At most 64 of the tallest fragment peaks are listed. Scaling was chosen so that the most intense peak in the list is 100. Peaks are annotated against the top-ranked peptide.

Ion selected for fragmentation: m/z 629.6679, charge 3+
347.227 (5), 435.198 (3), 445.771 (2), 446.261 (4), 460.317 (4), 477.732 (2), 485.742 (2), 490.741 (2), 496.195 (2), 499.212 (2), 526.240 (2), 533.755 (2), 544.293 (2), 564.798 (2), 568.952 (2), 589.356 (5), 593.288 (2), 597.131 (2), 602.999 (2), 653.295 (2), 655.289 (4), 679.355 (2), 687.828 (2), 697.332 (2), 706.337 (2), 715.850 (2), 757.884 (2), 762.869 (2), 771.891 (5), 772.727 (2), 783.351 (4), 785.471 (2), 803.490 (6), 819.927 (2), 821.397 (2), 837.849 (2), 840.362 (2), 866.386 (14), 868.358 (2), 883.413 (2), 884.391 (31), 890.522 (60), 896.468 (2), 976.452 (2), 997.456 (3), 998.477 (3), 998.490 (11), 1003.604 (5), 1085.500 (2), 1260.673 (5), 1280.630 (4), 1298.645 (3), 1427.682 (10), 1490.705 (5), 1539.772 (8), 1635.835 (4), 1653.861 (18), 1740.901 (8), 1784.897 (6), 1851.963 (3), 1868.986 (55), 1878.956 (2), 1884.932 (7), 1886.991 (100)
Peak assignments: y3+ 347.227, y4+ 460.317, y5+ 589.356, y6+ 803.490, y7+ 890.522, y7++ 445.771, y8+ 1003.604, b4+ 526.240, b5+ 655.289, b6+ 783.351, b7+ 884.391, b10+ 1298.645, b11+ 1427.682, b13+ 1653.861, b14+ 1740.901, y6-H2O+ 785.471, b7-H2O+ 866.386, b9-H2O++ 533.755, b10-H2O+ 1280.630, b13-H2O+ 1635.835, parent+ 1886.991
Top candidate: M[+15.9949]QHLEQTLSK[+86.0368]ELISK - probable
Theoretical neutral mass: 1885.9819 Da
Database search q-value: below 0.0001

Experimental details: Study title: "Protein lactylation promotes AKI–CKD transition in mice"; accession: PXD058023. The sample under study is from Mus musculus. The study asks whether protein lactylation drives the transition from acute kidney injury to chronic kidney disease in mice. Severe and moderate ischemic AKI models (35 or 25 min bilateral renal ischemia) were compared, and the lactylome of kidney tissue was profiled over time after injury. The sample: material: kidney. The enzyme used for digestion was trypsin. Spectrometer: timsTOF Pro. Peaks come from MaxQuant's processed lists, in which most multiply charged fragments are given as 1+.